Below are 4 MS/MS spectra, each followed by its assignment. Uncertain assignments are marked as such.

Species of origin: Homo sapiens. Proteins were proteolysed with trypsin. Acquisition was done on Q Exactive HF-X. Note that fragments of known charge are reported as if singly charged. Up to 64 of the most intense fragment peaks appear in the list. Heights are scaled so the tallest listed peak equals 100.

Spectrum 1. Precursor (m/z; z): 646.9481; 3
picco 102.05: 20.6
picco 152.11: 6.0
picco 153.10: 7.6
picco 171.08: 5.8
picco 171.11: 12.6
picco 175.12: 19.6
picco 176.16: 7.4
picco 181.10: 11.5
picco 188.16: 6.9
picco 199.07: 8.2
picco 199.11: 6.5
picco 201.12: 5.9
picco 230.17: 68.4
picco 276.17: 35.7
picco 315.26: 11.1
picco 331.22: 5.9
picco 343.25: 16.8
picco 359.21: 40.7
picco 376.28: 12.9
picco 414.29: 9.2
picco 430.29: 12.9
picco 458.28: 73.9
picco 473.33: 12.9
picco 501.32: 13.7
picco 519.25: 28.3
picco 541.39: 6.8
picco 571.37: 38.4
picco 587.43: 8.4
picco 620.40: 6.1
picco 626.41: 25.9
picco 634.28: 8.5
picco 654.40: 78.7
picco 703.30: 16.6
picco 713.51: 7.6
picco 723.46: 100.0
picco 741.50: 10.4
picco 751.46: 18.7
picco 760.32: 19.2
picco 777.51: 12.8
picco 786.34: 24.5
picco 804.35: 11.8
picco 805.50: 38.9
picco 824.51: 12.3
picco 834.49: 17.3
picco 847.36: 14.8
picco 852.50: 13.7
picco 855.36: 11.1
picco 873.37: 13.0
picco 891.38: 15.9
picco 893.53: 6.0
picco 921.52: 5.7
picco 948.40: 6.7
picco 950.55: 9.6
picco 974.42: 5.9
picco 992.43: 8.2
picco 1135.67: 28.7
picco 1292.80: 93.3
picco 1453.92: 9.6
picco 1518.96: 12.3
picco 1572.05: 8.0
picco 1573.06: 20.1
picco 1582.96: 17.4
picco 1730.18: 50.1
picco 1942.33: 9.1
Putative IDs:
* [+229.1629]-EVLT[+79.9663]PTSTS[+79.9663]DNETR (90%)
* [+229.1629]-EVLT[+79.9663]PTST[+79.9663]SDNETR (5%)
Positional isomers that this scan does not fully resolve.
Mods: a TMT 6/10/11-plex tag on the N-terminus, phosphorylation on T4 and phosphorylation on S9 | Formula: C70[13C]4H126N19[15N]O36P2 | Explained intensity: 40% | Measured neutral mass: 1937.822 Da
Matched peaks (top candidate):
picco 102.05: 20.6 (imm(E))
picco 152.11: 6.0 (?)
picco 153.10: 7.6 (?)
picco 171.08: 5.8 (?)
picco 171.11: 12.6 (?)
picco 175.12: 19.6 (y1)
picco 176.16: 7.4 (?)
picco 181.10: 11.5 (?)
picco 188.16: 6.9 (?)
picco 199.07: 8.2 (?)
picco 199.11: 6.5 (?)
picco 201.12: 5.9 (?)
picco 230.17: 68.4 (whole tag)
picco 276.17: 35.7 (y2)
picco 315.26: 11.1 (?)
picco 331.22: 5.9 (a1)
picco 343.25: 16.8 (?)
picco 359.21: 40.7 (b1)
picco 376.28: 12.9 (?)
picco 414.29: 9.2 (?)
picco 430.29: 12.9 (a2)
picco 458.28: 73.9 (b2)
picco 473.33: 12.9 (?)
picco 501.32: 13.7 (?)
picco 519.25: 28.3 (y4)
picco 541.39: 6.8 (?)
picco 571.37: 38.4 (b3)
picco 587.43: 8.4 (?)
picco 620.40: 6.1 (?)
picco 626.41: 25.9 (?)
picco 634.28: 8.5 (y5)
picco 654.40: 78.7 (b4-H3PO4)
picco 703.30: 16.6 (y6-H3PO4)
picco 713.51: 7.6 (?)
picco 723.46: 100.0 (?)
picco 741.50: 10.4 (?)
picco 751.46: 18.7 (b5-H3PO4)
picco 760.32: 19.2 (?)
picco 777.51: 12.8 (?)
picco 786.34: 24.5 (?)
picco 804.35: 11.8 (y7-H3PO4)
picco 805.50: 38.9 (?)
picco 824.51: 12.3 (?)
picco 834.49: 17.3 (?)
picco 847.36: 14.8 (?)
picco 852.50: 13.7 (b6-H3PO4)
picco 855.36: 11.1 (?)
picco 873.37: 13.0 (?)
picco 891.38: 15.9 (y8-H3PO4)
picco 893.53: 6.0 (?)
picco 921.52: 5.7 (?)
picco 948.40: 6.7 (?)
picco 950.55: 9.6 (?)
picco 974.42: 5.9 (?)
picco 992.43: 8.2 (y9-H3PO4)
picco 1135.67: 28.7 (?)
picco 1292.80: 93.3 (?)
picco 1453.92: 9.6 (?)
picco 1518.96: 12.3 (?)
picco 1572.05: 8.0 (?)
picco 1573.06: 20.1 (?)
picco 1582.96: 17.4 (?)
picco 1730.18: 50.1 (?)
picco 1942.33: 9.1 (?)

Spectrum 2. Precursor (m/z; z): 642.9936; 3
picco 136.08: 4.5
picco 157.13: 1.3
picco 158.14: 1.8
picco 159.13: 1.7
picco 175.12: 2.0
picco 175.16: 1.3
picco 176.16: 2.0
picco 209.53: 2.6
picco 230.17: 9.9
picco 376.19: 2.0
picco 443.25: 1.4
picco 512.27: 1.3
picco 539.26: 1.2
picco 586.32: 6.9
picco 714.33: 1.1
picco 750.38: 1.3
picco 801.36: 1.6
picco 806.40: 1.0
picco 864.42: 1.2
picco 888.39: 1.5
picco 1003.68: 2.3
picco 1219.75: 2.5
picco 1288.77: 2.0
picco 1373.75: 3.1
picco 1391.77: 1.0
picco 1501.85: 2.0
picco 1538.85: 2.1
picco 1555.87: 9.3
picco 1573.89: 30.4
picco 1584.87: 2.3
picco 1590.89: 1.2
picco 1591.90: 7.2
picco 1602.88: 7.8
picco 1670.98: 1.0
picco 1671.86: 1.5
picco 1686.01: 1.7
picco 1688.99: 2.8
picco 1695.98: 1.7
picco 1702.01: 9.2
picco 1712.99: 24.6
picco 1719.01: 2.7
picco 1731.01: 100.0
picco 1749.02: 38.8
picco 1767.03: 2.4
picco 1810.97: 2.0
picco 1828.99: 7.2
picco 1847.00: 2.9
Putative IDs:
* [+229.1629]-S[+79.9663]GSS[+79.9663]SERK[+229.1629]NK[+229.1629] (60%)
* [+229.1629]-SGS[+79.9663]S[+79.9663]SERK[+229.1629]NK[+229.1629] (15%)
* [+229.1629]-S[+79.9663]GSSS[+79.9663]ERK[+229.1629]NK[+229.1629] (5%)
Positional isomers that this scan does not fully resolve.
Measured neutral mass: 1925.959 Da
Matched peaks (top candidate):
picco 136.08: 4.5 (?)
picco 157.13: 1.3 (?)
picco 158.14: 1.8 (?)
picco 159.13: 1.7 (?)
picco 175.12: 2.0 (?)
picco 175.16: 1.3 (?)
picco 176.16: 2.0 (?)
picco 209.53: 2.6 (?)
picco 230.17: 9.9 (whole tag)
picco 376.19: 2.0 (?)
picco 443.25: 1.4 (b3-H3PO4)
picco 512.27: 1.3 (?)
picco 539.26: 1.2 (?)
picco 586.32: 6.9 (?)
picco 714.33: 1.1 (?)
picco 750.38: 1.3 (?)
picco 801.36: 1.6 (?)
picco 806.40: 1.0 (?)
picco 864.42: 1.2 (?)
picco 888.39: 1.5 (?)
picco 1003.68: 2.3 (y4)
picco 1219.75: 2.5 (y6)
picco 1288.77: 2.0 (y7-H3PO4)
picco 1373.75: 3.1 (?)
picco 1391.77: 1.0 (?)
picco 1501.85: 2.0 (?)
picco 1538.85: 2.1 (?)
picco 1555.87: 9.3 (?)
picco 1573.89: 30.4 (?)
picco 1584.87: 2.3 (?)
picco 1590.89: 1.2 (?)
picco 1591.90: 7.2 (?)
picco 1602.88: 7.8 (?)
picco 1670.98: 1.0 (?)
picco 1671.86: 1.5 (?)
picco 1686.01: 1.7 (?)
picco 1688.99: 2.8 (?)
picco 1695.98: 1.7 (?)
picco 1702.01: 9.2 (?)
picco 1712.99: 24.6 (?)
picco 1719.01: 2.7 (?)
picco 1731.01: 100.0 (?)
picco 1749.02: 38.8 (?)
picco 1767.03: 2.4 (?)
picco 1810.97: 2.0 (?)
picco 1828.99: 7.2 (?)
picco 1847.00: 2.9 (?)

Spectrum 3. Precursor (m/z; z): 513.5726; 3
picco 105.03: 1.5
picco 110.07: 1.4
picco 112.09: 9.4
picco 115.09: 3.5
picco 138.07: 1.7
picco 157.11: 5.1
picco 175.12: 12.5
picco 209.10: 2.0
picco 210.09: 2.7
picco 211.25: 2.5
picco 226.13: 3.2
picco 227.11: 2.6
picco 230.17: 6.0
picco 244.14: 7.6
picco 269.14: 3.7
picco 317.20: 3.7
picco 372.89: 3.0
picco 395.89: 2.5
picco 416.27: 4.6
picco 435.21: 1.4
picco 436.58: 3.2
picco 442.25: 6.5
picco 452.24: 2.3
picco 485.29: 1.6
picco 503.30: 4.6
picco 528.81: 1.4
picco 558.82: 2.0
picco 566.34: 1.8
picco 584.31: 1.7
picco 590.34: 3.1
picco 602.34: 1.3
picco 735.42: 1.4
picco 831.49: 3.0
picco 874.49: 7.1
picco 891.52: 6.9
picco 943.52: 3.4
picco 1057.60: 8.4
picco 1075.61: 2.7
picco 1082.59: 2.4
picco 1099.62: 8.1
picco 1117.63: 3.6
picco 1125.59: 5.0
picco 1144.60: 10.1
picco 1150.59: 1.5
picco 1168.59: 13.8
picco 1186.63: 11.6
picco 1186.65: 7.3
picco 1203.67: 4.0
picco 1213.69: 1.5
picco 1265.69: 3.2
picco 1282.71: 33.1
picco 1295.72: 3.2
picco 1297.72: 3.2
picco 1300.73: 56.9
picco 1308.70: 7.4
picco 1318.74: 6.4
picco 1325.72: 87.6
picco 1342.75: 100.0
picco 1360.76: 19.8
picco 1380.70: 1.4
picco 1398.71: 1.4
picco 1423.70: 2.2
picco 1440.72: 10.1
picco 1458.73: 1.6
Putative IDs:
* [+229.1629]-SVSSQRS[+79.9663]RS[+79.9663]R (85%)
Mods: a TMT 6/10/11-plex tag on the N-terminus, phosphorylation on S7 and phosphorylation on S9 | Formula: C51[13C]4H102N21[15N]O25P2 | Explained intensity: 14% | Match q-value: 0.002 | Measured neutral mass: 1537.696 Da
Matched peaks:
picco 105.03: 1.5 (?)
picco 110.07: 1.4 (?)
picco 112.09: 9.4 (imm(R-NH3))
picco 115.09: 3.5 (?)
picco 138.07: 1.7 (?)
picco 157.11: 5.1 (y1-H2O)
picco 175.12: 12.5 (y1)
picco 209.10: 2.0 (?)
picco 210.09: 2.7 (?)
picco 211.25: 2.5 (?)
picco 226.13: 3.2 (?)
picco 227.11: 2.6 (?)
picco 230.17: 6.0 (whole tag)
picco 244.14: 7.6 (y2-H3PO4)
picco 269.14: 3.7 (?)
picco 317.20: 3.7 (b1)
picco 372.89: 3.0 (?)
picco 395.89: 2.5 (?)
picco 416.27: 4.6 (b2)
picco 435.21: 1.4 (?)
picco 436.58: 3.2 (?)
picco 442.25: 6.5 (?)
picco 452.24: 2.3 (?)
picco 485.29: 1.6 (b3-H2O)
picco 503.30: 4.6 (b3)
picco 528.81: 1.4 (?)
picco 558.82: 2.0 (?)
picco 566.34: 1.8 (?)
picco 584.31: 1.7 (?)
picco 590.34: 3.1 (b4)
picco 602.34: 1.3 (?)
picco 735.42: 1.4 (?)
picco 831.49: 3.0 (?)
picco 874.49: 7.1 (b6)
picco 891.52: 6.9 (?)
picco 943.52: 3.4 (b7-H3PO4)
picco 1057.60: 8.4 (?)
picco 1075.61: 2.7 (?)
picco 1082.59: 2.4 (?)
picco 1099.62: 8.1 (b8-H3PO4)
picco 1117.63: 3.6 (?)
picco 1125.59: 5.0 (?)
picco 1144.60: 10.1 (?)
picco 1150.59: 1.5 (?)
picco 1168.59: 13.8 (?)
picco 1186.63: 11.6 (?)
picco 1186.65: 7.3 (?)
picco 1203.67: 4.0 (?)
picco 1213.69: 1.5 (?)
picco 1265.69: 3.2 (?)
picco 1282.71: 33.1 (?)
picco 1295.72: 3.2 (?)
picco 1297.72: 3.2 (?)
picco 1300.73: 56.9 (?)
picco 1308.70: 7.4 (?)
picco 1318.74: 6.4 (?)
picco 1325.72: 87.6 (?)
picco 1342.75: 100.0 (?)
picco 1360.76: 19.8 (?)
picco 1380.70: 1.4 (?)
picco 1398.71: 1.4 (?)
picco 1423.70: 2.2 (?)
picco 1440.72: 10.1 (?)
picco 1458.73: 1.6 (?)

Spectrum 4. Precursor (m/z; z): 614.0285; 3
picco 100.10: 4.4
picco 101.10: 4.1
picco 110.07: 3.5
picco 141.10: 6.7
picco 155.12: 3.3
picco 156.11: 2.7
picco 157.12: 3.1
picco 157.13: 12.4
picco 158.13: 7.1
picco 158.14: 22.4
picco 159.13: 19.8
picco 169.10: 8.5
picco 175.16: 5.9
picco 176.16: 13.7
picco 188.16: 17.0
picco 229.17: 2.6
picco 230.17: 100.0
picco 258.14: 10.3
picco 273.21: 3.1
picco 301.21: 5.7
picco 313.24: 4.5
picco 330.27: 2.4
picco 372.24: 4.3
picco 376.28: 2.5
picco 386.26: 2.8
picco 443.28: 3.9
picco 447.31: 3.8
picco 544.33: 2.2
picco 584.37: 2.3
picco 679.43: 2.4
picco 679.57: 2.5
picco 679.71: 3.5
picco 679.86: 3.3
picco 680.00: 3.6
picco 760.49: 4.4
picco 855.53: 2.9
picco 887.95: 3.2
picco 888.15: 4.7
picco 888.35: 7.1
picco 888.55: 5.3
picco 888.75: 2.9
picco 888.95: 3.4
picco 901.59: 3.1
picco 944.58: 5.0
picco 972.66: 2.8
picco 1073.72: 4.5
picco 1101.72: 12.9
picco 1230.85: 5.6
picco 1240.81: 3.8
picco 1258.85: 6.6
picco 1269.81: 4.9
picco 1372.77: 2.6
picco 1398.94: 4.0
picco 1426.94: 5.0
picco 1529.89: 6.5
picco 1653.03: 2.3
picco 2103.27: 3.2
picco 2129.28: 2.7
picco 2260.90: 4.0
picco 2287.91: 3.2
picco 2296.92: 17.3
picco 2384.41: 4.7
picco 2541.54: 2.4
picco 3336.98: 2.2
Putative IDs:
* [+42.0106]-AAVK[+229.1629]EPLEFHAK[+229.1629] (90%)
Mods: acetylation on the N-terminus, a TMT 6/10/11-plex tag on K4 and a TMT 6/10/11-plex tag on K12 | Formula: C80[13C]8H140N18[15N]2O22 | Explained intensity: 25% | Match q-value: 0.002 | Measured neutral mass: 1839.064 Da
Matched peaks:
picco 100.10: 4.4 (?)
picco 101.10: 4.1 (?)
picco 110.07: 3.5 (imm(H))
picco 141.10: 6.7 (?)
picco 155.12: 3.3 (?)
picco 156.11: 2.7 (?)
picco 157.12: 3.1 (?)
picco 157.13: 12.4 (?)
picco 158.13: 7.1 (?)
picco 158.14: 22.4 (?)
picco 159.13: 19.8 (?)
picco 169.10: 8.5 (?)
picco 175.16: 5.9 (?)
picco 176.16: 13.7 (?)
picco 188.16: 17.0 (?)
picco 229.17: 2.6 (?)
picco 230.17: 100.0 (whole tag)
picco 258.14: 10.3 (?)
picco 273.21: 3.1 (?)
picco 301.21: 5.7 (?)
picco 313.24: 4.5 (?)
picco 330.27: 2.4 (?)
picco 372.24: 4.3 (?)
picco 376.28: 2.5 (y1)
picco 386.26: 2.8 (?)
picco 443.28: 3.9 (?)
picco 447.31: 3.8 (y2)
picco 544.33: 2.2 (?)
picco 584.37: 2.3 (y3)
picco 679.43: 2.4 (?)
picco 679.57: 2.5 (?)
picco 679.71: 3.5 (?)
picco 679.86: 3.3 (?)
picco 680.00: 3.6 (?)
picco 760.49: 4.4 (?)
picco 855.53: 2.9 (?)
picco 887.95: 3.2 (?)
picco 888.15: 4.7 (?)
picco 888.35: 7.1 (?)
picco 888.55: 5.3 (?)
picco 888.75: 2.9 (?)
picco 888.95: 3.4 (?)
picco 901.59: 3.1 (?)
picco 944.58: 5.0 (?)
picco 972.66: 2.8 (?)
picco 1073.72: 4.5 (?)
picco 1101.72: 12.9 (?)
picco 1230.85: 5.6 (?)
picco 1240.81: 3.8 (?)
picco 1258.85: 6.6 (?)
picco 1269.81: 4.9 (?)
picco 1372.77: 2.6 (?)
picco 1398.94: 4.0 (?)
picco 1426.94: 5.0 (?)
picco 1529.89: 6.5 (?)
picco 1653.03: 2.3 (?)
picco 2103.27: 3.2 (?)
picco 2129.28: 2.7 (?)
picco 2260.90: 4.0 (?)
picco 2287.91: 3.2 (?)
picco 2296.92: 17.3 (?)
picco 2384.41: 4.7 (?)
picco 2541.54: 2.4 (?)
picco 3336.98: 2.2 (?)